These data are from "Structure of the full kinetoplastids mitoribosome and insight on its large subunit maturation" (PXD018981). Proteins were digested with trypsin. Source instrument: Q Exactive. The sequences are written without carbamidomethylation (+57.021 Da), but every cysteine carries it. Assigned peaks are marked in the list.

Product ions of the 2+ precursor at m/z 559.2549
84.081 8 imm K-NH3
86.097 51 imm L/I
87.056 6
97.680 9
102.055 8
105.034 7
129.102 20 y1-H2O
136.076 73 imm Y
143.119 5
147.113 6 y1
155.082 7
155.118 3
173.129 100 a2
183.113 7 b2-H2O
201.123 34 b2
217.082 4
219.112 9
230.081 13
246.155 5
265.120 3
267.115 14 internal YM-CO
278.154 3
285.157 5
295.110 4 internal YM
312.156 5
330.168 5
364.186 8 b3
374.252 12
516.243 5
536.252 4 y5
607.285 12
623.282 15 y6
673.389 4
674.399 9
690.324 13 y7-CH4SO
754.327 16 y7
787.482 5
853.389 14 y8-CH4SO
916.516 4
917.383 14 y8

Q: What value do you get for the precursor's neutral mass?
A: Using (m/z − 1.00728) × 2, the mass is 1116.495 Da.

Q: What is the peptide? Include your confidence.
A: SLYMSGGQM[Oxidation]K, probability 0.90; or SLYM[Oxidation]SGGQMK, probability 0.10

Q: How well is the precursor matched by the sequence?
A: Error in ppm: +0.8 (calculated m/z 559.2545).

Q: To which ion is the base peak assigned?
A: m/z 173.129 represents a2, namely the first 2 residues (SL), charge 1+, minus CO.

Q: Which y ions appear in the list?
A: y1, y5, y6, y7 and y8.